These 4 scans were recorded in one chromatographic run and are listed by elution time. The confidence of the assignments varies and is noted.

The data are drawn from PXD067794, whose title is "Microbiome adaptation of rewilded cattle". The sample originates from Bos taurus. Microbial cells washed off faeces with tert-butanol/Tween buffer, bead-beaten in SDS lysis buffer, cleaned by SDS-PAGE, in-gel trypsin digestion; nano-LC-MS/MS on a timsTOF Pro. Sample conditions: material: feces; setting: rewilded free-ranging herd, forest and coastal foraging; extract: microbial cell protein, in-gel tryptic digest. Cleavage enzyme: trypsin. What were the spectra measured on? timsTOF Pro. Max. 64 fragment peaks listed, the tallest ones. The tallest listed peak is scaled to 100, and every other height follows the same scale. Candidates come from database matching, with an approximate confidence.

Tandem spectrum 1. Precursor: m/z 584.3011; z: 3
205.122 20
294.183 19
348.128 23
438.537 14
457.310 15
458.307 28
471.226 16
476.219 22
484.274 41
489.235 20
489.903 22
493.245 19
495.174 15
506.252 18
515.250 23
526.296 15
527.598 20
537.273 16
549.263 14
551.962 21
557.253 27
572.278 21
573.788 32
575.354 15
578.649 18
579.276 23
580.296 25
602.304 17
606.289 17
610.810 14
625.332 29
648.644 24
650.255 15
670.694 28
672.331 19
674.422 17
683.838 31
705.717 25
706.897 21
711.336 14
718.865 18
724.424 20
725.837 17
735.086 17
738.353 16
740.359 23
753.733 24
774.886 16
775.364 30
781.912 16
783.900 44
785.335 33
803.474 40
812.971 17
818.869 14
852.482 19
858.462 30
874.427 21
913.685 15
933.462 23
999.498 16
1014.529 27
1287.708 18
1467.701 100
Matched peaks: 625.332 (y5), 724.424 (y6 +V), 852.482 (y7 +Q), 999.498 (y8 +M[Oxidation]), 573.788 (y9^2+ +F), 683.838 (y11^2+ +GY), 1467.701 (y12 +T), 783.900 (y13^2+ +V), 537.273 (y4-17), 725.837 (y12-17^2+), 774.886 (y13-18^2+), 775.364 (y13-17^2+)
Possible identities:
1. ALVTGYFM[Oxidation]QVAHLER | likely

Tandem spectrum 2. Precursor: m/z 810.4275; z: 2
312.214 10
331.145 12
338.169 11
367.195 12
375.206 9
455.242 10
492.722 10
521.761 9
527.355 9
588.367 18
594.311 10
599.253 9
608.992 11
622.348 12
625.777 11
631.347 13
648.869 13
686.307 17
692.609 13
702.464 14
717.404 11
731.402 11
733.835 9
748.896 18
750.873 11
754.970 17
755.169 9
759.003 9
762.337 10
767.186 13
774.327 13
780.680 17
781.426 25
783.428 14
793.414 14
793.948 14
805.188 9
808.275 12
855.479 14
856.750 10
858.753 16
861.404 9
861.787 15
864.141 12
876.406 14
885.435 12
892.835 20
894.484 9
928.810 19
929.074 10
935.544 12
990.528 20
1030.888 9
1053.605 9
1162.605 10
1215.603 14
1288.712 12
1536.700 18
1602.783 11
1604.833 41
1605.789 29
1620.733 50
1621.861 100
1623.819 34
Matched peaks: 631.347 (y5), 876.406 (b8)
Possible identities:
1. ELM[Oxidation]NLTGTIPVPYR | possible

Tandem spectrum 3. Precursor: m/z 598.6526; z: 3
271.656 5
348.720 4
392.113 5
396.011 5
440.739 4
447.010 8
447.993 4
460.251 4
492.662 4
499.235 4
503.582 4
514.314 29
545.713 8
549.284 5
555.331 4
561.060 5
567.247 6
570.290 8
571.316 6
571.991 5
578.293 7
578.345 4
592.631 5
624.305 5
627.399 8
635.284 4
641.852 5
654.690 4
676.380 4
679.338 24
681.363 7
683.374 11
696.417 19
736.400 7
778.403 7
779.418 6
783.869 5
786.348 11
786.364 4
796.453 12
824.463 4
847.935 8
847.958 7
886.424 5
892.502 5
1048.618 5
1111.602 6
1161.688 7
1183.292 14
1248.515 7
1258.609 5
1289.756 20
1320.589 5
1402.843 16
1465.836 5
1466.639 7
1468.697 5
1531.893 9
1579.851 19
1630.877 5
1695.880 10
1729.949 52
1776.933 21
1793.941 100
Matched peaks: 1048.618 (y9), 1161.688 (y10 +L), 1289.756 (y11 +Q), 1402.843 (y12 +L), 1531.893 (y13 +E), 392.113 (b3 +M[Oxidation]DE), 1258.609 (b11-64), 1793.941 (p)
Possible identities:
1. M[Oxidation]DELQLFRGDTVLLK | possible

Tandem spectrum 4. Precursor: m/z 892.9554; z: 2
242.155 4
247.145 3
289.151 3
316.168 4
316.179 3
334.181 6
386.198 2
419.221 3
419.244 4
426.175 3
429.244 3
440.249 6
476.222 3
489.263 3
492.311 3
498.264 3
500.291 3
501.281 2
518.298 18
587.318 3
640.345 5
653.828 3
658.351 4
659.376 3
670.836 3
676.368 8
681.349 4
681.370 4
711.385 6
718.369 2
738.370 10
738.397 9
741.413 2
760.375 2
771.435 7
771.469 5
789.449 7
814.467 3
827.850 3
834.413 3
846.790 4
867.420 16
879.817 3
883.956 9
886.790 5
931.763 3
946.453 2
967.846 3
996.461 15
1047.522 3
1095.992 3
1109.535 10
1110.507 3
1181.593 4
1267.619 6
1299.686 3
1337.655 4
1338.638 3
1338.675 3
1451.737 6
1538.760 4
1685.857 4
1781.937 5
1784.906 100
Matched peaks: 518.298 (y4), 676.368 (y6 +SA), 789.449 (y7 +I), 1538.760 (y14), 1685.857 (y15 +F), 247.145 (b2 +VF), 996.461 (b9), 1109.535 (b10 +I), 1267.619 (b12 +SA), 500.291 (y4-18), 658.351 (y6-18), 771.435 (y7-18), 834.413 (y15-18^2+), 334.181 (a3), 883.956 (p-18^2+), 1784.906 (p)
Possible identities:
1. VFDKDGNGYISATELR | unlikely